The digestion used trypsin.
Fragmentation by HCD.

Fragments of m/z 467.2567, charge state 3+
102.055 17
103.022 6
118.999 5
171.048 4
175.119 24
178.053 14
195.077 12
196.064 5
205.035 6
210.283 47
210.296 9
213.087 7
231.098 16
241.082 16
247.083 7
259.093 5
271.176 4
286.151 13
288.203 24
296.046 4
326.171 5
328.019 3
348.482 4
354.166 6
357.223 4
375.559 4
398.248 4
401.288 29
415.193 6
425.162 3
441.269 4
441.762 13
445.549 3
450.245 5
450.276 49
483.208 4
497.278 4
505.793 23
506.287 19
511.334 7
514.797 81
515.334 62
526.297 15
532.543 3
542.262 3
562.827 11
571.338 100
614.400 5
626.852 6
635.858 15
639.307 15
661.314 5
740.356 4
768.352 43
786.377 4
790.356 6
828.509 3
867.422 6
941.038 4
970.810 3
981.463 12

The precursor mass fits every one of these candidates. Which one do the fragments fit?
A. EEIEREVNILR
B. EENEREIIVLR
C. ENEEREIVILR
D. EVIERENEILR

(A)
Compare the matched b and y ions: 10 for A, 5 for B, 4 for C and 4 for D.

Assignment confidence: confident
Explained peaks: 102.055 (a(1)+) | 175.119 (y(1)+) | 231.098 (a(2)+) | 241.082 (b(2)-H2O+) | 259.093 (b(2)+) | 271.176 (y(2)-NH3+) | 286.151 (int ER) | 288.203 (y(2)+) | 354.166 (b(3)-H2O+) | 401.288 (y(3)+) | 415.193 (int ERE) | 441.269 (y(7)-H2O++) | 441.762 (y(7)-NH3++) | 450.276 (y(7)++) | 483.208 (b(4)-H2O+) | 505.793 (y(8)-H2O++) | 506.287 (y(8)-NH3++) | 514.797 (y(8)++) | 515.334 (y(4)+) | 562.827 (y(9)-NH3++) | 571.338 (y(9)++) | 614.400 (y(5)+) | 626.852 (y(10)-H2O++) | 635.858 (y(10)++) | 639.307 (b(5)-H2O+) | 768.352 (b(6)-H2O+) | 867.422 (b(7)-H2O+) | 981.463 (b(8)-H2O+)